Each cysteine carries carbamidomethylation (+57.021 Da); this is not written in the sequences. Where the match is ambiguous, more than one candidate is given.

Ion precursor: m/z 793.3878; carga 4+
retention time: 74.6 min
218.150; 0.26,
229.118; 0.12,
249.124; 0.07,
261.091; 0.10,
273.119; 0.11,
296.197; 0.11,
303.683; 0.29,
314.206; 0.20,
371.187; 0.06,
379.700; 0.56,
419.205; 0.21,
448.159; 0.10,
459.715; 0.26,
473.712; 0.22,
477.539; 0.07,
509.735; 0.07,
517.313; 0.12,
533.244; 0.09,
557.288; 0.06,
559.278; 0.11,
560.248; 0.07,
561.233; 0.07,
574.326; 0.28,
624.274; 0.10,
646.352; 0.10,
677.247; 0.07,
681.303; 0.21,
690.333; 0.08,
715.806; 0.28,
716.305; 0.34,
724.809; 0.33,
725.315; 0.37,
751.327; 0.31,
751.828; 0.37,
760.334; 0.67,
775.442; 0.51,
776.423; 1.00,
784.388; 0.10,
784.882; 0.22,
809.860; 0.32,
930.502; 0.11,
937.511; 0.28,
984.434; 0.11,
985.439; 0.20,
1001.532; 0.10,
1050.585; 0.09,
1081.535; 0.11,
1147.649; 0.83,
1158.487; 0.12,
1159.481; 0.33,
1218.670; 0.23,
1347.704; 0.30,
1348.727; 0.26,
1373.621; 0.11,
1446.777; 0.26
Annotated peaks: 574.326 (y9++), 1218.670 (y10+ +A), 776.423 (y13++ +LYG), 646.352 (y16+++ +RDN), 261.091 (b2+ +EM), 560.248 (b10++), 1373.621 (b12-NH3+)
First choice: EMGYSHIGIMDRDNLYGAFHFIKEAQK
ID confidence: possible

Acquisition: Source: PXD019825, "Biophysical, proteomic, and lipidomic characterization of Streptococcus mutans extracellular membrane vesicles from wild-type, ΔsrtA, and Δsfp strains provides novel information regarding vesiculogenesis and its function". Sample organism: Streptococcus mutans serotype C. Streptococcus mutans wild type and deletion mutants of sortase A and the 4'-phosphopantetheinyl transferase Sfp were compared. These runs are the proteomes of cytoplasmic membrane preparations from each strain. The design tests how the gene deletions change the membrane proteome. The sample: material: cytoplasmic membrane; medium: Terleckyj defined medium; genotype: wild type. Protein cleavage by trypsin. Instrument of acquisition: Q Exactive HF.